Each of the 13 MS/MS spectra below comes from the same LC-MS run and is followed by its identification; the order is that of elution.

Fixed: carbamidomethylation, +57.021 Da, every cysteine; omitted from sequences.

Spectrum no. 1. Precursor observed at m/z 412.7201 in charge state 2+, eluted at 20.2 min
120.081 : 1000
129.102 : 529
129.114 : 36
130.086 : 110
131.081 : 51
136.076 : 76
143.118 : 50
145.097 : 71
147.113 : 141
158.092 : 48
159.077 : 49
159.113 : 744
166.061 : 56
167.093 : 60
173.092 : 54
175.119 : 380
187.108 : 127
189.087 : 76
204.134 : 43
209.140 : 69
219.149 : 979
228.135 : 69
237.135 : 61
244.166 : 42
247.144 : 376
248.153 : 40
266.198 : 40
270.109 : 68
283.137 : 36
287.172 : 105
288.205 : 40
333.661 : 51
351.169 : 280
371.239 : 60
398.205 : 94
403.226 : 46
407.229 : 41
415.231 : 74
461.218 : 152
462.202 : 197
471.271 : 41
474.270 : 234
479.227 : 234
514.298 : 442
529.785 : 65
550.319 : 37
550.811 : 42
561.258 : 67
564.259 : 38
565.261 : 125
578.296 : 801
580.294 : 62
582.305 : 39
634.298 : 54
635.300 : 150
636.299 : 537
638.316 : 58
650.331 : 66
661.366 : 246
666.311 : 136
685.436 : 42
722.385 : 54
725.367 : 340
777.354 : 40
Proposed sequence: VFVQM[Oxidation]GK
ID confidence: very high
Error: -0.7 ppm; Species: Dicentrarchus labrax
Peaks accounted for:
120.081: immonium F
219.149: a(2)
578.296: y(5)
129.102: y(1)-H2O
514.298: y(5)-CH4SO
247.144: b(2)
725.367: y(6)
351.169: y(3)
661.366: y(6)-CH4SO
479.227: y(4)
474.270: b(4)
462.202: y(4)-NH3
461.218: y(4)-H2O
147.113: y(1)
187.108: y(2)-NH3
130.086: y(1)-NH3
287.172: y(3)-CH4SO
415.231: y(4)-CH4SO
228.135: int VQ
204.134: y(2)

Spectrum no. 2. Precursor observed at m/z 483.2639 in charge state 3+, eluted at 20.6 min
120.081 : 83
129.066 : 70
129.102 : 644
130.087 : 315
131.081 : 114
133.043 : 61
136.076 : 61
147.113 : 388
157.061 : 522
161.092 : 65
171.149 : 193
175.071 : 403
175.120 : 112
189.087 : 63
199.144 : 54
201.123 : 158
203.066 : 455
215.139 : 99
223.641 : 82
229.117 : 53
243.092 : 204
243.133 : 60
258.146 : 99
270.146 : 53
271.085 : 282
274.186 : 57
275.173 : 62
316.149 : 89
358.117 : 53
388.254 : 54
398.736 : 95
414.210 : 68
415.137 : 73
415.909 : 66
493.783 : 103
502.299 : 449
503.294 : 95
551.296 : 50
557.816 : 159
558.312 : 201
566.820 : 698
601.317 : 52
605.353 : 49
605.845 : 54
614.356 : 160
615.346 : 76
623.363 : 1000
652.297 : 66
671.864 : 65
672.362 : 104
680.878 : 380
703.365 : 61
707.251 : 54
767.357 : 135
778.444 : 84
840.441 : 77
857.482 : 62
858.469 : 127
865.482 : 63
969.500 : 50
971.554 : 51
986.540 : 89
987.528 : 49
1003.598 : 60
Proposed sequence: SDLETTRKELQK
ID confidence: very high
Error: +1.4 ppm; Species: Dicentrarchus labrax
Peaks accounted for:
623.363: y(10) 2+
566.820: y(9) 2+
129.102: y(1)-H2O
203.066: b(2)
502.299: y(8) 2+
175.071: a(2)
147.113: y(1)
680.878: y(11) 2+
130.087: y(1)-NH3
558.312: y(9)-NH3 2+
614.356: y(10)-H2O 2+
557.816: y(9)-H2O 2+
201.123: int DL-CO
672.362: y(11)-NH3 2+
493.783: y(8)-NH3 2+
215.139: int LE-CO
258.146: y(2)-NH3
316.149: b(3)
415.909: y(10) 3+
671.864: y(11)-H2O 2+
275.173: y(2)
1003.598: y(8)
243.133: int LE
388.254: y(3)
229.117: int DL

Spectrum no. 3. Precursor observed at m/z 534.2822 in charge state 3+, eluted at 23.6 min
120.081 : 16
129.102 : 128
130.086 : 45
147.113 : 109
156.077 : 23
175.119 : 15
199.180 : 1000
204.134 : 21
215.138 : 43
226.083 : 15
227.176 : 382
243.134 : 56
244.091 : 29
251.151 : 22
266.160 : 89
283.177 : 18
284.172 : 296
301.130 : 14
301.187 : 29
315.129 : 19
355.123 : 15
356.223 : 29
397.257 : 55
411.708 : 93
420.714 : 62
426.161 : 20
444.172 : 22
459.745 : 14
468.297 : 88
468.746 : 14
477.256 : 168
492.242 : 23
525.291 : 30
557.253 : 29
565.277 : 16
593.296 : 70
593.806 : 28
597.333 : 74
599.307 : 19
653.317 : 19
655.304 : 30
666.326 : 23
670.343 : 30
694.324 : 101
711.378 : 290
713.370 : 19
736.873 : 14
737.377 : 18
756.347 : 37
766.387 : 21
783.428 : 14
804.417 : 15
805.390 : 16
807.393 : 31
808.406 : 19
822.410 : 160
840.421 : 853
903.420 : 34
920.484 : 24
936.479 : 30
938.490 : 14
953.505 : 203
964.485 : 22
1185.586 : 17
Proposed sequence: KTSVPGKFTYTSER
ID confidence: high
Error: -0.6 ppm; Species: Dicentrarchus labrax
Peaks accounted for:
593.296: y(10) 2+
756.347: y(6)
903.420: y(7)
655.304: y(5)
492.242: y(4)
737.377: y(13) 2+ isotope
1185.586: y(10)
120.081: immonium F
175.119: y(1)
736.873: y(13) 2+

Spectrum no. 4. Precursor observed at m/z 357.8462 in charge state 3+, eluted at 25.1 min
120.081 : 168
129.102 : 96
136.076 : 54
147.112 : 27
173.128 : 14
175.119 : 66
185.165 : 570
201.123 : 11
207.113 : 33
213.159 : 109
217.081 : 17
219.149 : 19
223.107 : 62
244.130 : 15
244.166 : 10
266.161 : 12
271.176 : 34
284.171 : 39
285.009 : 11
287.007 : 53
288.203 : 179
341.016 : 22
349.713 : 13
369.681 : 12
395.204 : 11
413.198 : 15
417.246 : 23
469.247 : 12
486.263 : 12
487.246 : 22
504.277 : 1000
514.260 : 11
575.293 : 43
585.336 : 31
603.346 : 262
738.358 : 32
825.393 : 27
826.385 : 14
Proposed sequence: VFSYYQHK
ID confidence: high
Error: -1.6 ppm
Peaks accounted for:
120.081: immonium F
129.102: y(1)-H2O
136.076: immonium Y
575.293: y(4)
284.171: y(2)
738.358: y(5)
825.393: y(6)
147.112: y(1)
219.149: a(2)
413.198: y(6) 2+
266.161: y(2)-H2O
369.681: y(5) 2+
395.204: y(3)-NH3

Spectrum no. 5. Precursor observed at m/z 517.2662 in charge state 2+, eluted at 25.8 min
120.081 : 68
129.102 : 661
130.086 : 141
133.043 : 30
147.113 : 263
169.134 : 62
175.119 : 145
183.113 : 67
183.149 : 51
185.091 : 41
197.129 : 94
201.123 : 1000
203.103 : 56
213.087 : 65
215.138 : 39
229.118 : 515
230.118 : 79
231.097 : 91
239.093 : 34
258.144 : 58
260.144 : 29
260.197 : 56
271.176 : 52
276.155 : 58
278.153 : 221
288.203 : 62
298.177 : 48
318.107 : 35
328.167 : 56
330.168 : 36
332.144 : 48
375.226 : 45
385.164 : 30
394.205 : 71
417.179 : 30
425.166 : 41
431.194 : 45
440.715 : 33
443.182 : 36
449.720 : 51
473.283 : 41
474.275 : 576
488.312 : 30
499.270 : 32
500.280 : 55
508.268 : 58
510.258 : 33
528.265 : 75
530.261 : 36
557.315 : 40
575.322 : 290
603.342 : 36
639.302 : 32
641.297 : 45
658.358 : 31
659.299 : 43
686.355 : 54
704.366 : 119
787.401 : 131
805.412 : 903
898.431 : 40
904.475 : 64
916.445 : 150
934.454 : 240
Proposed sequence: VETETPVMK
ID confidence: very high
Error: +1.6 ppm; Species: Dicentrarchus labrax
Peaks accounted for:
201.123: a(2)
805.412: y(7)
129.102: y(1)-H2O
474.275: y(4)
229.118: b(2)
575.322: y(5)
147.113: y(1)
934.454: y(8)
278.153: y(2)
916.445: y(8)-H2O
130.086: y(1)-NH3
787.401: y(7)-H2O
704.366: y(6)
197.129: int PV
231.097: int ET
394.205: y(7)-H2O 2+
213.087: int ET-H2O
169.134: int PV-CO
328.167: int PVM
203.103: int ET-CO
686.355: y(6)-H2O
298.177: int TPV
332.144: int TET
557.315: y(5)-H2O
330.168: b(3)
639.302: b(6)-H2O
260.144: y(2)-H2O

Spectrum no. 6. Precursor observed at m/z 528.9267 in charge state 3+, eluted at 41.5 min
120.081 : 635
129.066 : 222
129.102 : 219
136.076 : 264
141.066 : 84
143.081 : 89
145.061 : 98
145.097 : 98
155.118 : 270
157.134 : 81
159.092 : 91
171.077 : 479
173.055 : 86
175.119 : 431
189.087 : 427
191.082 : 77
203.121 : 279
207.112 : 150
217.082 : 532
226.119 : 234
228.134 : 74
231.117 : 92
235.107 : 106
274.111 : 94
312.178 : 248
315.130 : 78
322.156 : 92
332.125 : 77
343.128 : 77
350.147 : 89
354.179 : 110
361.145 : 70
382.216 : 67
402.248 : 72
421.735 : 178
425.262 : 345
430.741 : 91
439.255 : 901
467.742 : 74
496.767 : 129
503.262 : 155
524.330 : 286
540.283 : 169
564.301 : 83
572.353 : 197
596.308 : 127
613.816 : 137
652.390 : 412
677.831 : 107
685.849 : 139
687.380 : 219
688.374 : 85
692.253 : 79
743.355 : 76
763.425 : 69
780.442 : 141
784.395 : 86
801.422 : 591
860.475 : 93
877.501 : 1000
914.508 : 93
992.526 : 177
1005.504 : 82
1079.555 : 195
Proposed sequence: VMYWAGDKAQM[Oxidation]LR
ID confidence: high
Error: -0.4 ppm; Species: Dicentrarchus labrax
Peaks accounted for:
175.119: y(1)
203.121: a(2)
136.076: immonium Y
503.262: y(9) 2+
596.308: y(10) 2+
677.831: y(11) 2+
231.117: b(2)
159.092: immonium W
564.301: y(10)-CH4SO 2+
743.355: y(12) 2+
467.742: y(8) 2+

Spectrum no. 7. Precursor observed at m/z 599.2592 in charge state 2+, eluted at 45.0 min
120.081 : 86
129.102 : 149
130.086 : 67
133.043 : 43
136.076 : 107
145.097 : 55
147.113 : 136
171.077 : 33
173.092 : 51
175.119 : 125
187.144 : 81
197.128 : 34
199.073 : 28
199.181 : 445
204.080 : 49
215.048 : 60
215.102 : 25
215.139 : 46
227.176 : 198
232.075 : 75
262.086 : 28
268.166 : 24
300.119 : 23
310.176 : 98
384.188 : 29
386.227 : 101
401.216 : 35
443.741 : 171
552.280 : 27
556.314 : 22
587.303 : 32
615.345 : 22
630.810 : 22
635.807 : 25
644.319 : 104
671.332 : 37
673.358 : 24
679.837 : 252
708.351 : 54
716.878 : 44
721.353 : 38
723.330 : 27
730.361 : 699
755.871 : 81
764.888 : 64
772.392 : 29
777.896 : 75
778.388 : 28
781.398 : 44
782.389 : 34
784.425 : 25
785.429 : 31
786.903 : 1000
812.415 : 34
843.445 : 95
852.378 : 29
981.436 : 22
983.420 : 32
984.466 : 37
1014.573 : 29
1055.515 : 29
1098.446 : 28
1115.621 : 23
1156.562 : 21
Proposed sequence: VDMEDFEGQK
ID confidence: high
Error: +1.6 ppm
Peaks accounted for:
129.102: y(1)-H2O
147.113: y(1)
120.081: immonium F
130.086: y(1)-NH3
983.420: y(8)
852.378: y(7)
1098.446: y(9)
723.330: y(6)
215.102: b(2)

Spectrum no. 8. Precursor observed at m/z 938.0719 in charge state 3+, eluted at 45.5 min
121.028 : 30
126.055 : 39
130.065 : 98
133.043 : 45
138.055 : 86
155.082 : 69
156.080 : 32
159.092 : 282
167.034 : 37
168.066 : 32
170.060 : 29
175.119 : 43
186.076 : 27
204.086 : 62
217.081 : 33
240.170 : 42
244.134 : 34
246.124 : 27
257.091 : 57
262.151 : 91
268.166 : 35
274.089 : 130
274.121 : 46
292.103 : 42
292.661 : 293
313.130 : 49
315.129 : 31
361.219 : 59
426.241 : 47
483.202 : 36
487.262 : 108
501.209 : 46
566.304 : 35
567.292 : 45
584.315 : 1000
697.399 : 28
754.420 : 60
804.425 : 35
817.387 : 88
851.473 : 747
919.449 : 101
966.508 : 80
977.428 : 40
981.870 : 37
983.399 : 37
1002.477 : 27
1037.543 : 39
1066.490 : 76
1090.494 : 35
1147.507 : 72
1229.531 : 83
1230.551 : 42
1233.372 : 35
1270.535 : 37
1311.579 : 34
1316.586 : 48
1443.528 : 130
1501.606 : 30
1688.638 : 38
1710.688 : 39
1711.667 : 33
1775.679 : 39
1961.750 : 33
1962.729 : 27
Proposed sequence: WSGSTPICSHDTGDNCADPGIPPGASR
ID confidence: high
Error: -1.4 ppm; Species: Dicentrarchus labrax
Peaks accounted for:
584.315: y(6)
851.473: y(9)
292.661: y(6) 2+
159.092: immonium W
487.262: y(5)
262.151: y(2)
966.508: y(10)
1147.507: y(22) 2+
155.082: int PG
754.420: y(8)
313.130: b(3)-H2O
426.241: y(9) 2+
274.121: b(2)
501.209: b(5)-H2O
567.292: y(6)-NH3
133.043: immonium C(cam)
175.119: y(1)
1037.543: y(11)
1775.679: b(16)
268.166: int PGI
566.304: y(6)-H2O
244.134: y(5) 2+
217.081: int DT
1961.750: b(18)
1501.606: b(14)
697.399: y(7)
246.124: a(2)

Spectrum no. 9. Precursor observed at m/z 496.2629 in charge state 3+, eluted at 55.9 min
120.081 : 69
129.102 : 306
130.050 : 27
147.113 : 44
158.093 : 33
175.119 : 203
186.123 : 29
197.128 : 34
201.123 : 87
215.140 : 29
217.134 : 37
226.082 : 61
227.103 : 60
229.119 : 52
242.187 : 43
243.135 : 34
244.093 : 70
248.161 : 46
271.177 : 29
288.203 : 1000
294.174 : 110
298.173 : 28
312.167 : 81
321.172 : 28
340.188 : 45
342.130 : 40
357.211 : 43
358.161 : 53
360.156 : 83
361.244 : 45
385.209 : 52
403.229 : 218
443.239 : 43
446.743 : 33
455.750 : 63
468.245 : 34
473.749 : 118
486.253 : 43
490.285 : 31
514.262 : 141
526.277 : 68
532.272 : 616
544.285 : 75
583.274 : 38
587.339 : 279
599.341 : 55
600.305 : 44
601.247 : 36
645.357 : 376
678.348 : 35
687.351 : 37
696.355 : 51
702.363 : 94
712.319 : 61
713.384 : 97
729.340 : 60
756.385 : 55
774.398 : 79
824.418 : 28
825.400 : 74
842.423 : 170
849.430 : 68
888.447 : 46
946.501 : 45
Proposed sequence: IKDLENELEDIR
ID confidence: very high
Error: -0.4 ppm; Species: Dicentrarchus labrax
Peaks accounted for:
288.203: y(2)
532.272: y(4)
645.357: y(5)
403.229: y(3)
175.119: y(1)
842.423: b(7)
514.262: y(4)-H2O
713.384: b(6)
201.123: int DL-CO
774.398: y(6)
825.400: b(7)-NH3
244.093: int EN
226.082: int EN-H2O
599.341: b(5)
756.385: y(6)-H2O
358.161: int DLE
229.119: int DL
696.355: b(6)-NH3
888.447: y(7)
340.188: b(3)-NH3
486.253: int KDLE
242.187: b(2)
357.211: b(3)
687.351: y(11) 2+
678.348: y(11)-H2O 2+
243.135: int LE
158.093: y(1)-NH3
271.177: y(2)-NH3
215.140: int LE-CO
824.418: b(7)-H2O
Probable co-eluting peptide: GKWATPFDPELTK (3+, m/z 497.26): y(1) 147.113, b(2) 186.123, y(2) 248.161, y(3) 361.244, b(4) 443.239, y(4) 490.285, b(5) 544.285, y(5) 587.339, y(6) 702.363, y(7) 849.430

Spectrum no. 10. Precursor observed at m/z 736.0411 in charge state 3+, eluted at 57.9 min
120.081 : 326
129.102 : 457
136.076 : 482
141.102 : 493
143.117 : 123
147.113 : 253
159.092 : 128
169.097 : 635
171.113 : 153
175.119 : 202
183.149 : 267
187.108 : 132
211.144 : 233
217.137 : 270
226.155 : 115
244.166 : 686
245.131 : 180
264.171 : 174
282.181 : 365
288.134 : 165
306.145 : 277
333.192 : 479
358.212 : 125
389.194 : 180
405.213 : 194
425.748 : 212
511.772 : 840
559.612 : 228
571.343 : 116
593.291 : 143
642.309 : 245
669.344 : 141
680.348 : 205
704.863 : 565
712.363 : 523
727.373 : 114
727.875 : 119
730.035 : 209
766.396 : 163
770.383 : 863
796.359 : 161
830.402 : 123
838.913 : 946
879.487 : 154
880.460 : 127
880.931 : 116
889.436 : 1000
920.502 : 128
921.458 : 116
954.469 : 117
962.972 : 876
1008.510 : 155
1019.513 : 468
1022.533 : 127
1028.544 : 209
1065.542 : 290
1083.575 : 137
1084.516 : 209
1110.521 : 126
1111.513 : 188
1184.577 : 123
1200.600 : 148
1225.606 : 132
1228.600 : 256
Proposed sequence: APLFTHMAVTDGDRYIVSGR
ID confidence: very high
Error: +0.6 ppm; Species: Dicentrarchus labrax
Peaks accounted for:
889.436: y(16) 2+
838.913: y(15) 2+
962.972: y(17) 2+
770.383: y(14) 2+
511.772: y(9) 2+
169.097: b(2)
704.863: y(13) 2+
712.363: y(19) 3+
141.102: a(2)
136.076: immonium Y
1019.513: y(18) 2+
282.181: b(3)
120.081: immonium F
183.149: int PL-CO
211.144: int PL
425.748: y(7) 2+
730.035: prec-H2O 3+
175.119: y(1)
264.171: b(3)-H2O
171.113: int AV
669.344: y(12) 2+
187.108: int VS
1022.533: y(9)
358.212: int PLF
830.402: y(15)-NH3 2+
143.117: int AV-CO
1184.577: b(11)

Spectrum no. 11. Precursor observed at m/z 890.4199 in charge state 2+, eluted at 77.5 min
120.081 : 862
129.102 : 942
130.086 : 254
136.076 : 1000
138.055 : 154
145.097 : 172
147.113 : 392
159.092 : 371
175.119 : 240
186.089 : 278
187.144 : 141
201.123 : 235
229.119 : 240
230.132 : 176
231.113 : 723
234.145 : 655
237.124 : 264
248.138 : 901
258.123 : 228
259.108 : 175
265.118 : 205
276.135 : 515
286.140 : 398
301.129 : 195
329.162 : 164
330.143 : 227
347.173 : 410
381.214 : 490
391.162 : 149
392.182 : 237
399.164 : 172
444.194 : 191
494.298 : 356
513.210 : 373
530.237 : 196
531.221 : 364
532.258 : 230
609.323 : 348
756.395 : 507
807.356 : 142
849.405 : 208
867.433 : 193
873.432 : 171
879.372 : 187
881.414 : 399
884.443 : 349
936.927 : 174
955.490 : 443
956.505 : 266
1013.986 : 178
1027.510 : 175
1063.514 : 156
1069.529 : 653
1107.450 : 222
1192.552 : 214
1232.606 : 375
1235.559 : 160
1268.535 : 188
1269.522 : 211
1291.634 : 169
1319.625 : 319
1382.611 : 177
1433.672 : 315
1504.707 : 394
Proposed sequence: QFANSYNAQFDLFSK
ID confidence: very high
Error: -0.6 ppm; Species: Dicentrarchus labrax
Peaks accounted for:
136.076: immonium Y
129.102: y(1)-H2O
248.138: a(2)
120.081: immonium F
234.145: y(2)
1069.529: y(9)
276.135: b(2)
756.395: y(6)
381.214: y(3)
955.490: y(8)
347.173: b(3)
881.414: prec-H2O 2+
1504.707: y(13)
147.113: y(1)
1232.606: y(10)
531.221: b(5)-NH3
494.298: y(4)
884.443: y(7)
609.323: y(5)
1319.625: y(11)
1433.672: y(12)
186.089: int AN
130.086: y(1)-NH3
229.119: int DL
201.123: int DL-CO
258.123: b(2)-H2O
330.143: b(3)-NH3
1269.522: b(11)-NH3
530.237: b(5)-H2O
867.433: y(7)-NH3
444.194: b(4)-NH3
1268.535: b(11)-H2O
879.372: b(8)-NH3
1382.611: b(12)-NH3
259.108: b(2)-NH3
329.162: b(3)-H2O
391.162: int QFD

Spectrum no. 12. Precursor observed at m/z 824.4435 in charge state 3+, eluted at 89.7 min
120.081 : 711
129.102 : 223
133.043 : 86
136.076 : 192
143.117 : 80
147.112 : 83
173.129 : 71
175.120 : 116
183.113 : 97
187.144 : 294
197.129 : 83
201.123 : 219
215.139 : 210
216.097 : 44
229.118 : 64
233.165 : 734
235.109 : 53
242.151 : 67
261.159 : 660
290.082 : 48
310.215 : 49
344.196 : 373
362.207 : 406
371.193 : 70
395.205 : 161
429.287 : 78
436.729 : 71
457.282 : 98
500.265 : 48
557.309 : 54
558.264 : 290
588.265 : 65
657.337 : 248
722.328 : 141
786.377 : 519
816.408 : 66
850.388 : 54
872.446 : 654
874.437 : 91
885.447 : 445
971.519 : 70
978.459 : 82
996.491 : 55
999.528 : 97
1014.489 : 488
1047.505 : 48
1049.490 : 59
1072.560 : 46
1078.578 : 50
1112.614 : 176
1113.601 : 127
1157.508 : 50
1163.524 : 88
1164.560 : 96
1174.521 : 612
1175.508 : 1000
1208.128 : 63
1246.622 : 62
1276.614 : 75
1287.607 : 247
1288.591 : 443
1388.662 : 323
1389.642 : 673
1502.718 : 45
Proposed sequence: SFVISHITNILSSTVPETQELR
ID confidence: high
Error: +0.8 ppm
Peaks accounted for:
120.081: immonium F
872.446: y(7)
1112.614: b(10)
175.120: y(1)
999.528: b(9)
436.729: y(7) 2+
971.519: y(8)
1246.622: y(11)
235.109: b(2)
500.265: b(9) 2+
1072.560: y(9)
Probable co-eluting peptide: FLTLCEVEVYGYR (2+, m/z 824.91): b(2) 261.159, b(3) 362.207, y(3) 395.205, y(5) 657.337, y(6) 786.377, y(7) 885.447, y(8) 1014.489, y(9) 1174.521, y(10) 1287.607, y(11) 1388.662

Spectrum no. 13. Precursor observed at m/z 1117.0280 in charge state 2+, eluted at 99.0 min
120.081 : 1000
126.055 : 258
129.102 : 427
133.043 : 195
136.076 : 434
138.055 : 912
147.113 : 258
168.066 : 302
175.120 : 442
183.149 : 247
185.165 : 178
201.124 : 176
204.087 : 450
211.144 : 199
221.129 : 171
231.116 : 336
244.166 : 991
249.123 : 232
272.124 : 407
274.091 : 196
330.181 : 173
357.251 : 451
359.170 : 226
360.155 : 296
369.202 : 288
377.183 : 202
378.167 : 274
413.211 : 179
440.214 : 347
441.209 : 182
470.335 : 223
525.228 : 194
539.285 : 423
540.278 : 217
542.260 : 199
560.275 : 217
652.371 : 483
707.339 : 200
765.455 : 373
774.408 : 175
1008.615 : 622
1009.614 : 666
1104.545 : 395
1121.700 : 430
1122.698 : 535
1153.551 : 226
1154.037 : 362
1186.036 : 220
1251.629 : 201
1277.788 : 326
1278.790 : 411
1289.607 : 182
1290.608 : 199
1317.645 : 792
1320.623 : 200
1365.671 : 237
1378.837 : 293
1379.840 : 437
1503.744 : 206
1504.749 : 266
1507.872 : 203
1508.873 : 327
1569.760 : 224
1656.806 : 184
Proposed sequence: LTCTTSGFNFGSSVWNWIR
ID confidence: high
Error: -0.3 ppm; Species: Dicentrarchus labrax
Peaks accounted for:
120.081: immonium F
175.120: y(1)
1365.671: y(11)
1569.760: y(13)
1251.629: y(10)
133.043: immonium C(cam)
1656.806: y(14)
774.408: y(5)
Probable co-eluting peptide: FTQFSLETGVLPDNIVILPK (2+, m/z 1116.12): y(1) 147.113, y(2) 244.166, b(2) 249.123, y(3) 357.251, b(3) 377.183, y(4) 470.335, y(9) 1008.615, y(10) 1121.700, y(12) 1277.788, y(13) 1378.837, y(14) 1507.872

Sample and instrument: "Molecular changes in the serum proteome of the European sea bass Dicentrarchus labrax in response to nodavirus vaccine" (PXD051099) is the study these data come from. Sample source (organism): Dicentrarchus labrax. Conditions of this sample: material: blood serum. Cleavage enzyme: trypsin. The peptides were measured on Orbitrap Exploris 480.